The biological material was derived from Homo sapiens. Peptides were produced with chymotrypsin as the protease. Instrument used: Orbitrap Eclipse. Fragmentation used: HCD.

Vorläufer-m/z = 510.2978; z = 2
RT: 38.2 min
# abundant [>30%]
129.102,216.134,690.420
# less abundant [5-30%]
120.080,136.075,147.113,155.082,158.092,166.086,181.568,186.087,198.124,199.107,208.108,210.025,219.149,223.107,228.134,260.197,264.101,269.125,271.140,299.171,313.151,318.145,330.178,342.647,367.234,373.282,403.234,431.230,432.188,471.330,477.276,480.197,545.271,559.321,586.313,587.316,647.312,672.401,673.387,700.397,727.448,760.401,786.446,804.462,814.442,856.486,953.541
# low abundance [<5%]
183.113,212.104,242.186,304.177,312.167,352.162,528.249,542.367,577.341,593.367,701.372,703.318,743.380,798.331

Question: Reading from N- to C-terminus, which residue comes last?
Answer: Residue: leucine or isoleucine (L/I).

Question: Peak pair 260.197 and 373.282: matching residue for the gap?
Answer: The separation is 113.085, consistent with leucine or isoleucine (L/I) at residue mass 113.084.

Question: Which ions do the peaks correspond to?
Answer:
- y(2) +KL, 260.197
- y(3) +I, 373.282
- y(5) +GY, 593.367
- y(6) +P, 690.420
- y(7) +N, 804.462
- b(2) +SK, 216.134
- b(3) +N, 330.178
- b(6) +PGY, 647.312
- b(7) +I, 760.401
- y(2)-18, 242.186
- y(6)-17, 673.387
- b(2)-18, 198.124
- b(2)-17, 199.107
- b(3)-18, 312.167
- b(3)-17, 313.151
- b(7)-17, 743.380
- internal-NPG, 269.125
- internal-PGY, 318.145
- internal-PGYI, 431.230
- internal-NPGY, 432.188
- internal-PGYIK, 559.321
- immonium Y, 136.075

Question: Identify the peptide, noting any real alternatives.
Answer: SKNPGYIKL (prob. 0.99)

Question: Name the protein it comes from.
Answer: Prohibitin-2 (PHB2, Q99623), residues 243 to 251.

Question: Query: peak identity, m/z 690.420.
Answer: The peak at m/z 690.420 is y(6): the last 6 residues (PGYIKL), charge 1+.